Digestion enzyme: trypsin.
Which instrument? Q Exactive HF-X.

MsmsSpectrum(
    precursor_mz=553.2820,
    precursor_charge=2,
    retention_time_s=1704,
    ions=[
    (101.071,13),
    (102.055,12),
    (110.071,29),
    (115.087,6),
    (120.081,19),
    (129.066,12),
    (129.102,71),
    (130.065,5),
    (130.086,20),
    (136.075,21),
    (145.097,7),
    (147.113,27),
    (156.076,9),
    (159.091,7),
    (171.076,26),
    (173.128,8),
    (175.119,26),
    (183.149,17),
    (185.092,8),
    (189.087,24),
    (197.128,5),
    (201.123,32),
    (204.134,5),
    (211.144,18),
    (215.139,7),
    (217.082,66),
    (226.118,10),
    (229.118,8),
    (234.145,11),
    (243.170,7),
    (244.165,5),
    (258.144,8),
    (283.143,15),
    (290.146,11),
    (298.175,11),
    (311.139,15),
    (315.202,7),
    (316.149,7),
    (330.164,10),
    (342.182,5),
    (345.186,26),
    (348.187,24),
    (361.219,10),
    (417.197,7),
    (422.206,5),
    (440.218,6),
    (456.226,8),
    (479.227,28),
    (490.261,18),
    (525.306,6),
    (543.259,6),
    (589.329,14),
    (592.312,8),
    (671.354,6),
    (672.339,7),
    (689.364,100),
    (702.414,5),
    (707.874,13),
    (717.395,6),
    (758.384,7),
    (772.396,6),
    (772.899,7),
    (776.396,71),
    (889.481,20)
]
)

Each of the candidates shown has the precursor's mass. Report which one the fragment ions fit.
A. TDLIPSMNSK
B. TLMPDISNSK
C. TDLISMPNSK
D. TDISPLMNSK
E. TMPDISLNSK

The answer is D, TDISPLMNSK.

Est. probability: 0.99
Fragment assignments: 147.113: y1 | 234.145: y2 | 348.187: y3 | 479.227: y4 | 592.312: y5 | 689.364: y6 | 345.186: y6^2 | 776.396: y7 | 889.481: y8 | 217.082: b2 | 330.164: b3 | 417.197: b4 | 129.102: y1-H2O | 130.086: y1-NH3 | 671.354: y6-H2O | 672.339: y6-NH3 | 189.087: a2 | 173.128: internal IS-CO | 183.149: internal PL-CO | 185.092: internal SP | 201.123: internal IS | 211.144: internal PL | 229.118: internal DI | 298.175: internal ISP | 316.149: internal DIS | 342.182: internal PLM | 456.226: internal PLMN | 543.259: internal PLMNS